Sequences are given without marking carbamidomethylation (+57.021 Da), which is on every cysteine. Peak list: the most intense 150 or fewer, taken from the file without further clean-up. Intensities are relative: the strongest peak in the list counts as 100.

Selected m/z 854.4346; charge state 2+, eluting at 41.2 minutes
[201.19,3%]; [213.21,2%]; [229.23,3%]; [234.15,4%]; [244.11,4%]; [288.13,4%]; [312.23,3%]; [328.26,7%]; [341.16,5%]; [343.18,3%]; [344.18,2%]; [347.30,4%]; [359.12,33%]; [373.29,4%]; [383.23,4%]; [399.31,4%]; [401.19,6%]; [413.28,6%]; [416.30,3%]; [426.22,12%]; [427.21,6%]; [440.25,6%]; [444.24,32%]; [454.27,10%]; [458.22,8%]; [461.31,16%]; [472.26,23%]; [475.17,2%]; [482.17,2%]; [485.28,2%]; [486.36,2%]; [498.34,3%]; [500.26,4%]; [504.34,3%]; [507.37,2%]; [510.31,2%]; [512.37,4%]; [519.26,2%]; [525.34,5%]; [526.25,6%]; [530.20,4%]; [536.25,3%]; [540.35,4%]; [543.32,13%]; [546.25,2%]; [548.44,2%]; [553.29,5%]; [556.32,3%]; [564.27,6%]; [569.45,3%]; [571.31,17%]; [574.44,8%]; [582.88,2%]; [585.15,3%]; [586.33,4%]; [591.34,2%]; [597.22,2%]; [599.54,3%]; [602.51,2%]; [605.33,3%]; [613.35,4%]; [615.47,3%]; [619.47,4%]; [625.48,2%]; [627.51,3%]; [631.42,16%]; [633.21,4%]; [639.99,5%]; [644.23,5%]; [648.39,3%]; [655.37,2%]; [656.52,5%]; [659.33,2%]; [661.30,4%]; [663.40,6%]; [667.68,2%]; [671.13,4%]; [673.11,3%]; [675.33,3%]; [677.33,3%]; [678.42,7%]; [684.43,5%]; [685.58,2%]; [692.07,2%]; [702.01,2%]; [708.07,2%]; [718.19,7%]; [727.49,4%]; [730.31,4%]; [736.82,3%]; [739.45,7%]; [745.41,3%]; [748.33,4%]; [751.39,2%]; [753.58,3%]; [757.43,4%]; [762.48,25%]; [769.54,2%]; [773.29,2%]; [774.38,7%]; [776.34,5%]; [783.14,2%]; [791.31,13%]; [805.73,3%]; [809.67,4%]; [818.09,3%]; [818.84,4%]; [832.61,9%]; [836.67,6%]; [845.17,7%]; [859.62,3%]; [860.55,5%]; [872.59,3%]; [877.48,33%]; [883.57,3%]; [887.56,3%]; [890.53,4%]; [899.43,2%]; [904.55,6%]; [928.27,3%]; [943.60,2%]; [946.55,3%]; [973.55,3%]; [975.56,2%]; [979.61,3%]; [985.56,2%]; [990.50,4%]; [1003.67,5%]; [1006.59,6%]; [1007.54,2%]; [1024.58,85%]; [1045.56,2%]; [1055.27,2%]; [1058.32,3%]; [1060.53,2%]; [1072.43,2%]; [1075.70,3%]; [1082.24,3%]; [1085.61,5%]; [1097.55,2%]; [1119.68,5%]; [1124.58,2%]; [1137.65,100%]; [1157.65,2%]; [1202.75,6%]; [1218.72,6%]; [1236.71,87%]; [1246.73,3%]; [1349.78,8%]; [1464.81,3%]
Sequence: AGDDIVIFDMGLNLSK
Probability: 0.99
PTMs: none | Monoisotopic mass: 1706.8549 Da | Precursor error: -0.2 ppm | Matched intensity: 55% | Observed mass: 1706.855 Da | Order taken from the database: A1-D3, S15-K16
What each peak is: 234.15 y(2), 244.11 b(3), 341.16 b(4)-H2O, 347.30 y(3), 359.12 b(4), 444.24 a(5) or y(4)-NH3, 454.27 b(5)-H2O, 461.31 y(4), 472.26 b(5), 543.32 a(6), 553.29 b(6)-H2O, 571.31 b(6), 574.44 y(5), 631.42 y(6), 684.43 b(7), 685.58 b(7) isotope, 745.41 y(7)-NH3, 762.48 y(7), 877.48 y(8), 946.55 b(9), 1006.59 y(9)-H2O, 1024.58 y(9), 1137.65 y(10), 1218.72 y(11)-H2O, 1236.71 y(11), 1349.78 y(12), 1464.81 y(13)

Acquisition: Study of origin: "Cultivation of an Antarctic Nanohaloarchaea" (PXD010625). Conditions of this sample: run type: fraction series; organism: Candidatus Nanohaloarchaeum antarcticus with Halorubrum lacusprofundi (enrichment co-culture); material: cells (whole cell protein extract); extract: SDS-PAGE gel slice, in-gel trypsin digest; fraction: gel slice 52-95 kDa. The proteins had been digested by trypsin. Analysis was carried out on Orbitrap Fusion Lumos. Expect fragment mass errors of up to 0.5 m/z.